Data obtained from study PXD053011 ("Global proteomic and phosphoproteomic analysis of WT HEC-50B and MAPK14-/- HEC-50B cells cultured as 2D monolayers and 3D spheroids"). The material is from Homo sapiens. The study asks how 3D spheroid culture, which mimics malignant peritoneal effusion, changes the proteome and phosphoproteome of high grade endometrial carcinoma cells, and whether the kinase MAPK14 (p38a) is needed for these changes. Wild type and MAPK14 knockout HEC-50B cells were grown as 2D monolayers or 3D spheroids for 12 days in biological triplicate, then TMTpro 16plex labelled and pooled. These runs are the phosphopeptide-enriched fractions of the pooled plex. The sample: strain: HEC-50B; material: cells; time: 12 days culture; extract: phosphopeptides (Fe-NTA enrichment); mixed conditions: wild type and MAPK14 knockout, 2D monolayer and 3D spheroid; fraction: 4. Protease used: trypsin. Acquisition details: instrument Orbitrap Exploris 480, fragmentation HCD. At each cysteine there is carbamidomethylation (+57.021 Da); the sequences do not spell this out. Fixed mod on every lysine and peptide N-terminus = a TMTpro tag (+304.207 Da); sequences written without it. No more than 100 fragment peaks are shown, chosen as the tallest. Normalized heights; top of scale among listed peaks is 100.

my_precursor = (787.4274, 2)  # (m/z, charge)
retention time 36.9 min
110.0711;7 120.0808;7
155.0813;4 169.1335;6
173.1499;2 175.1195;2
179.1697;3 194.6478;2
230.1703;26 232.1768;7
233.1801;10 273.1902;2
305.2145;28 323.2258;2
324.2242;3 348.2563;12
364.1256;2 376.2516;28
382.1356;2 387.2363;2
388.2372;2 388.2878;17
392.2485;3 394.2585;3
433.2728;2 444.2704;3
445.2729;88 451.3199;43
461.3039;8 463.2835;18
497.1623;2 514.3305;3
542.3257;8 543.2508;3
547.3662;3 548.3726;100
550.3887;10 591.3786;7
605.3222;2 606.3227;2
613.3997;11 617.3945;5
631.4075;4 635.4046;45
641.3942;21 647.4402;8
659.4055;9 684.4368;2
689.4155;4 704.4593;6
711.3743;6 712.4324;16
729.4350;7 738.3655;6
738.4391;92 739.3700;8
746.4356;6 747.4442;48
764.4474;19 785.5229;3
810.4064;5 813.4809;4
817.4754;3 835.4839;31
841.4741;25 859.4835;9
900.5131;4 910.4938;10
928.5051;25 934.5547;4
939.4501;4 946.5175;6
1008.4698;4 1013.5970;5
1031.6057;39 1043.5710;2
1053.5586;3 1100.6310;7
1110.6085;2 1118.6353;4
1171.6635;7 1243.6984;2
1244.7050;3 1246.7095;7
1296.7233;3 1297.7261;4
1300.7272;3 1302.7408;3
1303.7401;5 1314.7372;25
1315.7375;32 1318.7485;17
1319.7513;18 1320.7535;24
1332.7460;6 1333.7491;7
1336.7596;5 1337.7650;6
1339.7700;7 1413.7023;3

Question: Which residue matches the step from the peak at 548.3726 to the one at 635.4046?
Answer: The spacing comes out at 87.0320. That corresponds to serine (S), residue mass 87.0320.

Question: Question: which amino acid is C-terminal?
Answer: That is lysine (K).

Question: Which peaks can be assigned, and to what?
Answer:
y1 +K	451.3199
y2 +P	548.3726
y3 +S	635.4046
y4 +E	764.4474
y5 +A	835.4839
y6 +V	934.5547
y7 +P	1031.6057
b1 +A	376.2516
b2 +S(+79.97)	543.2508
b4 +PV	739.3700
b5 +A	810.4064
b6 +E	939.4501
y3-H2O	617.3945
y4-H2O	746.4356
y5-H2O	817.4754
y7-H2O	1013.5970
y8-H3PO4	1100.6310
b2-H3PO4	445.2729
b3-H3PO4	542.3257
b4-H3PO4	641.3942
b5-H3PO4	712.4324
b6-H3PO4	841.4741
b7-H3PO4	928.5051
b7-H2O	1008.4698
a1	348.2563
a4	711.3743
p-H3PO4++	738.4391
internal S(+79.97)PV	364.1256
tag ion	305.2145

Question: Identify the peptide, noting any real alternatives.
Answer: AS(+79.97)PVAESPK [99%]